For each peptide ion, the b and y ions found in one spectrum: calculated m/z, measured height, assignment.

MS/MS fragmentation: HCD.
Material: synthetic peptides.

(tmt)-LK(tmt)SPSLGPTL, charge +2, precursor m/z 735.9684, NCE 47
  [486.318, 100] b5^2
  [343.254, 42] b1
  [700.512, 40] b2
  [233.150, 36] y2
  [571.371, 29] b7^2
  [330.202, 26] y3
  [787.544, 26] b3
  [971.629, 19] b5
  [542.860, 16] b6^2
  [132.102, 8] y1
  [1141.734, 7] b7
  [387.224, 6] y4
  [1084.713, 4] b6
  [884.597, 3] b4

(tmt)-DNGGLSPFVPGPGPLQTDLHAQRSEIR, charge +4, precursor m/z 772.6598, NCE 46
  [573.283, 100] b4
  [773.399, 95] b6
  [686.367, 68] b5
  [288.203, 40] y2
  [175.119, 31] y1
  [555.312, 31] y9^2
  [1017.520, 25] b8
  [516.262, 23] b3
  [345.197, 17] b1
  [459.240, 15] b2
  [727.379, 15] y12^2
  [860.958, 14] y15^2
  [986.522, 11] y18^2
  [504.278, 9] y4
  [663.350, 9] y11^2
  [832.447, 9] y14^2
  [783.921, 8] y13^2
  [870.452, 8] b7
  [909.484, 8] y16^2
  [937.995, 8] y17^2
  [1109.617, 8] y9
  [859.474, 4] y7
  [498.770, 3] y8^2
  [660.379, 3] y5
  [417.246, 2] y3
  [430.241, 2] y7^2
  [612.826, 2] y10^2

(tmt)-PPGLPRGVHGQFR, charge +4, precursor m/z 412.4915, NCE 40
  [481.297, 100] b3
  [507.267, 98] y4
  [175.119, 77] y1
  [452.782, 61] b7^2
  [424.276, 58] b2
  [594.381, 34] b4
  [322.187, 30] y2
  [502.316, 26] b8^2
  [660.868, 24] y12^2
  [800.416, 21] y7
  [644.326, 19] y5
  [527.289, 18] y9^2
  [450.246, 15] y3
  [322.667, 12] y5^2
  [327.223, 12] b1
  [612.341, 9] y11^2
  [743.395, 4] y6
  [570.846, 3] b9^2
  [904.557, 3] b7
  [372.201, 2] y6^2
  [380.900, 2] b9^3
  [400.712, 2] y7^2
  [478.762, 2] y8^2
  [599.356, 2] b10^2

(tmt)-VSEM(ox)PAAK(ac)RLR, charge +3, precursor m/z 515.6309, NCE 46
  [545.313, 100] b3
  [416.271, 48] b2
  [175.119, 45] y1
  [427.272, 40] y7^2
  [329.239, 32] b1
  [288.203, 14] y2
  [629.345, 11] b9^2
  [853.537, 9] y7
  [692.349, 8] b4
  [343.227, 5] y5^2
  [756.484, 5] y6
  [685.447, 4] y5
  [307.708, 3] y4^2
  [378.746, 2] y6^2
  [444.304, 2] y3
  [614.410, 2] y4

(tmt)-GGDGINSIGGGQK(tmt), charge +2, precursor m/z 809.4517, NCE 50
  [459.240, 100] b3
  [516.262, 50] b4
  [743.389, 20] b6
  [287.192, 16] b1
  [376.276, 16] y1
  [629.346, 13] b5
  [344.213, 11] b2
  [675.399, 7] y5
  [830.421, 5] b7
  [618.377, 4] y4
  [504.334, 3] y2
  [561.356, 3] y3
  [788.483, 1] y6

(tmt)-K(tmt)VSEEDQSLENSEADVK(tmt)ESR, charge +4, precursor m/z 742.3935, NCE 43
  [573.824, 100] b6^2
  [262.151, 45] y2
  [637.853, 38] b7^2
  [424.264, 36] y5^2
  [681.369, 31] b8^2
  [451.789, 21] b4^2
  [175.119, 19] y1
  [516.310, 16] b5^2
  [294.218, 15] b1^2
  [847.520, 13] y5
  [517.296, 12] y7^2
  [387.268, 11] b3^2
  [682.354, 11] y10^2
  [587.428, 10] b1
  [343.752, 9] b2^2
  [737.911, 9] b9^2
  [1146.641, 9] b6
  [391.194, 7] y3
  [802.433, 7] b10^2
  [746.876, 5] y11^2
  [748.451, 5] y4
  [803.418, 5] y12^2
  [1033.584, 5] y7
  [481.777, 4] y6^2
  [625.333, 4] y9^2
  [859.454, 4] b11^2
  [962.547, 4] y6
  [374.729, 3] y4^2
  [581.817, 3] y8^2
  [686.497, 3] b2
  [846.934, 3] y13^2
  [910.963, 3] y14^2
  [1162.627, 3] y8
  [1249.659, 3] y9
  [1363.702, 3] y10
  [1492.744, 3] y11
  [1031.614, 2] b5
  [1190.569, 2] y19^2
  [1274.699, 2] b7
  [1361.731, 2] b8
  [902.571, 1] b4
  [931.485, 1] b19^3
  [1692.860, 1] y13

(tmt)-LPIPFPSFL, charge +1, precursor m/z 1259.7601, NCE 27
  [553.391, 100] b3
  [707.376, 53] y6
  [797.512, 47] b5
  [917.513, 46] y8
  [463.255, 36] y4
  [343.254, 30] b1
  [440.307, 8] b2
  [981.597, 5] b7
  [610.324, 3] y5
  [650.444, 3] b4
  [820.460, 3] y7
  [279.170, 2] y2

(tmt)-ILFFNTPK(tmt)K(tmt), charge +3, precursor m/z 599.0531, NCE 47
  [343.254, 100] b1
  [456.338, 70] b2
  [376.276, 47] y1
  [603.407, 41] b3
  [830.586, 17] y3
  [415.797, 15] y3^2
  [750.475, 13] b4
  [864.518, 11] b5
  [670.411, 5] y7^2
  [733.534, 5] y2
  [466.321, 4] y4^2
  [523.342, 4] y5^2
  [596.876, 3] y6^2
  [931.634, 3] y4
  [965.566, 3] b6
  [1045.677, 3] y5
  [726.953, 2] y8^2
  [1192.745, 2] y6

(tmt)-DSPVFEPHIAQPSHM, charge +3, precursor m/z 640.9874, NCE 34
  [628.350, 100] b4
  [569.790, 87] b8^2
  [904.461, 85] b6
  [287.117, 66] y2
  [471.202, 62] y4
  [775.419, 46] b5
  [432.229, 42] b2
  [661.851, 30] b10^2
  [725.880, 27] b11^2
  [626.332, 26] b9^2
  [345.197, 21] b1
  [509.250, 20] y9^2
  [460.724, 18] y8^2
  [670.298, 17] y6
  [783.382, 17] y7
  [374.149, 10] y3
  [920.441, 7] y8
  [1017.493, 7] y9
  [529.282, 6] b3
  [150.058, 5] y1
  [817.922, 5] b13^2
  [1001.514, 4] b7
  [774.406, 3] b12^2
  [886.452, 3] b14^2
  [1138.573, 3] b8
  [599.261, 2] y5

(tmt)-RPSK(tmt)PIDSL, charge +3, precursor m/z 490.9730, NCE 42
  [132.102, 100] y1
  [386.271, 92] b1
  [219.134, 83] y2
  [193.639, 75] b1^2
  [626.893, 75] b7^2
  [570.356, 67] b3
  [464.311, 58] b4^2
  [512.837, 33] b5^2
  [544.298, 33] y5
  [569.379, 25] b6^2
  [242.166, 17] b2^2
  [285.682, 17] b3^2
  [1085.640, 17] y8